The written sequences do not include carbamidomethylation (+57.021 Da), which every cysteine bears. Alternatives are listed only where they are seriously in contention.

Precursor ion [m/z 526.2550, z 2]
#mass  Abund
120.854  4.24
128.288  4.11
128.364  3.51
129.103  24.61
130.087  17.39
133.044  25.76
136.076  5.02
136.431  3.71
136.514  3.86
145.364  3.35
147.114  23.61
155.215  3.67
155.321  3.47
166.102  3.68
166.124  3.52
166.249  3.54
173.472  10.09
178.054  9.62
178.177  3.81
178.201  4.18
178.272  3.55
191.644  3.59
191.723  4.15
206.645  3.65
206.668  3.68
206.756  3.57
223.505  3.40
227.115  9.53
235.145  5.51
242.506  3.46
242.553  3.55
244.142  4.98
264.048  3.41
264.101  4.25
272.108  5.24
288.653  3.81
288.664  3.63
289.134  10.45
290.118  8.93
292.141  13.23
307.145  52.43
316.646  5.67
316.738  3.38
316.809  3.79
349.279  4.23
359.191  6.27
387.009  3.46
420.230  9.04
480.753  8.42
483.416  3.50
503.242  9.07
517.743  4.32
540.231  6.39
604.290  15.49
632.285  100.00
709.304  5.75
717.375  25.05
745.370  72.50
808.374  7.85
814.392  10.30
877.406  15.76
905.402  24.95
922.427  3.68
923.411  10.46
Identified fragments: 147.114: y1 +K; 307.145: y2 +C; 420.230: y3 +I; 709.304: y5 +CE; 808.374: y6 +V; 244.142: b2 +SR; 503.242: b4 +VC; 632.285: b5 +E; 316.646: b5^2; 745.370: b6 +I; 905.402: b7 +C; 129.103: y1-H2O; 130.087: y1-NH3; 289.134: y2-H2O; 290.118: y2-NH3; 227.115: b2-NH3; 604.290: a5; 717.375: a6; 877.406: a7; 517.743: precursor-NH3^2; 133.044: immonium C(cam)
Proposed sequence: SRVCEICK [very high]
Modifications: only the fixed ones | Elemental formula: C41H74N14O14S2 | Precursor mass error: +0.4 ppm | Intensity explained: 69% | Bonds covered: 6 of 7 | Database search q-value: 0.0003 | Order not shown by the fragments: S1-R2

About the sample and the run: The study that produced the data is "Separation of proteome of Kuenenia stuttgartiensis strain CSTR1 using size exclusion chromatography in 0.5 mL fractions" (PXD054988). The sample was taken from Candidatus Kuenenia stuttgartensis. Recorded for this sample: run type: fraction series; strain: CSTR1; material: cell extract; extract: size exclusion fraction F3 (0.5 mL); fraction: F3. Proteins were subjected to digestion with trypsin. Spectra were recorded on Orbitrap Fusion using HCD fragmentation.